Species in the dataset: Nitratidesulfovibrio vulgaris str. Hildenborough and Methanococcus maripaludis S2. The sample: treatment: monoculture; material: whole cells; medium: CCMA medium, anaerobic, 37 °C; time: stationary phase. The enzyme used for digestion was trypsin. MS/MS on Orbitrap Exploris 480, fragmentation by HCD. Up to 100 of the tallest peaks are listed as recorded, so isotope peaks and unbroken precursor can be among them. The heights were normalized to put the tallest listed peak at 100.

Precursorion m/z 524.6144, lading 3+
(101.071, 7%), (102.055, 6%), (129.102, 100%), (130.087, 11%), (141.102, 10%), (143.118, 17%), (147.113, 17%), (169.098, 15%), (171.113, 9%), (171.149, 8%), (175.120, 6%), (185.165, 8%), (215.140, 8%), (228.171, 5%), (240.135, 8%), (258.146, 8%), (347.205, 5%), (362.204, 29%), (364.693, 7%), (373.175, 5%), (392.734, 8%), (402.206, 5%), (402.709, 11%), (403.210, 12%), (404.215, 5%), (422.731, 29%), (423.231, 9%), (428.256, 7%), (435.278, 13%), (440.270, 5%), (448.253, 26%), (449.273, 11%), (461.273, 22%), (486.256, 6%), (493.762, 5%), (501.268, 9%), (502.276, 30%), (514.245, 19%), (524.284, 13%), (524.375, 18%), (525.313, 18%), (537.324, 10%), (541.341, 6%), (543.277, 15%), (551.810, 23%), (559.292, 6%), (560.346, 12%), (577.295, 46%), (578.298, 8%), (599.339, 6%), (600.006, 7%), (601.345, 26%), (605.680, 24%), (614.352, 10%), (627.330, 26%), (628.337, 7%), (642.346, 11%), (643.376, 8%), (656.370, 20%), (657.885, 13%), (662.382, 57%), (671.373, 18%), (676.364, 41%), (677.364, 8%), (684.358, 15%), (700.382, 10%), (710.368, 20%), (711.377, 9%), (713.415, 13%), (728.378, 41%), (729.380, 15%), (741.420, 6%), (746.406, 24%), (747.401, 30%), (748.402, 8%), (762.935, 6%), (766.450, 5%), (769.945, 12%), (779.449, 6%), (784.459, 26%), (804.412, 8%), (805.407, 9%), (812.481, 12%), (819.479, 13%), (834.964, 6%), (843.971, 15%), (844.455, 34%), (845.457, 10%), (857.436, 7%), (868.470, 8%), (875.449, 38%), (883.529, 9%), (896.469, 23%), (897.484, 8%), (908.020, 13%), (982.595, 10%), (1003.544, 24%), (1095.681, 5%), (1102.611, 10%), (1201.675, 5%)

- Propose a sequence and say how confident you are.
  MRPELTPAVETTAR, probability 0.99

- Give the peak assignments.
  imm. E = 102.055 | y1 = 175.120 | y3 = 347.205 | b6 2+ = 364.693 | y8 2+ = 422.731 | y8 2+ isotope = 423.231 | y4 = 448.253 | b4 = 514.245 | y5 = 577.295 | y5 isotope = 578.298 | a5 = 599.339 | b5 = 627.330 | b5 isotope = 628.337 | y6 = 676.364 | y6 isotope = 677.364 | a6 = 700.382 | b6-H2O = 710.368 | b6-H2O isotope = 711.377 | b6 = 728.378 | b6 isotope = 729.380 | y7 = 747.401 | y7 isotope = 748.402 | y8 = 844.455 | y8 isotope = 845.457 | a8 = 868.470 | b8 = 896.469